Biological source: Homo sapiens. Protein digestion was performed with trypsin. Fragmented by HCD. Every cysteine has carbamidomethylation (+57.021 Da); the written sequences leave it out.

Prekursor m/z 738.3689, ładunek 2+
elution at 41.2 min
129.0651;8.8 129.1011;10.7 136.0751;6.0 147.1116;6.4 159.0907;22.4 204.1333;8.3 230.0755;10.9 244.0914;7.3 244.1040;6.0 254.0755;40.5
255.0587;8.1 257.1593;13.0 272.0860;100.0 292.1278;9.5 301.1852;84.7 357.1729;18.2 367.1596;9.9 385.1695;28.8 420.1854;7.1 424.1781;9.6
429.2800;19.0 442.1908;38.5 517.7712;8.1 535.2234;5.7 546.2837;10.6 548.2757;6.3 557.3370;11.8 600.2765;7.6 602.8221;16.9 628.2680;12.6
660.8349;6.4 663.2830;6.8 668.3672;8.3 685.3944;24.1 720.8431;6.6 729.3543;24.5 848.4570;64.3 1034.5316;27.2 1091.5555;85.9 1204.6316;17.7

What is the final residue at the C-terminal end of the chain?
Residue: lysine (K).

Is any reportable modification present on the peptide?
Yes, modified as follows: acetylation on the N-terminus.

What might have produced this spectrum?
(+42.01)-NDLGWYQQKPGK
Probability correct: 99%

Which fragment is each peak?
b2 = 272.0860, y9 = 1091.5555, y3 = 301.1852, y7 = 848.4570, b2-H2O = 254.0755, b4 = 442.1908, b3 = 385.1695, y8 = 1034.5316, precursor-H2O++ = 729.3543, y6 = 685.3944, immonium W = 159.0907, y4 = 429.2800, a3 = 357.1729, y10 = 1204.6316, y10++ = 602.8221, int QK = 257.1593, b5 = 628.2680, y5 = 557.3370, y1-H2O = 129.1011, y9++ = 546.2837, b3-H2O = 367.1596, b4-H2O = 424.1781, int YQ = 292.1278, a1 = 129.0651, y2 = 204.1333, y6-NH3 = 668.3672, y8++ = 517.7712, b2-NH3 = 255.0587, a5 = 600.2765, a2 = 244.0914, int YQQ = 420.1854, y1 = 147.1116, int YQQK = 548.2757, immonium Y = 136.0751, int GW = 244.1040, int GWYQ = 535.2234

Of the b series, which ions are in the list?
b2, b3, b4 and b5.

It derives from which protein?
Immunoglobulin kappa variable 1-6 (IGKV1-6, A0A0C4DH72), residues 53 to 64 (shared; other genes: 1).

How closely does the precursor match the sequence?
With a calculated m/z of 738.3675, the error comes to +1.9 ppm.

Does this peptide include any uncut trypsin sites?
None.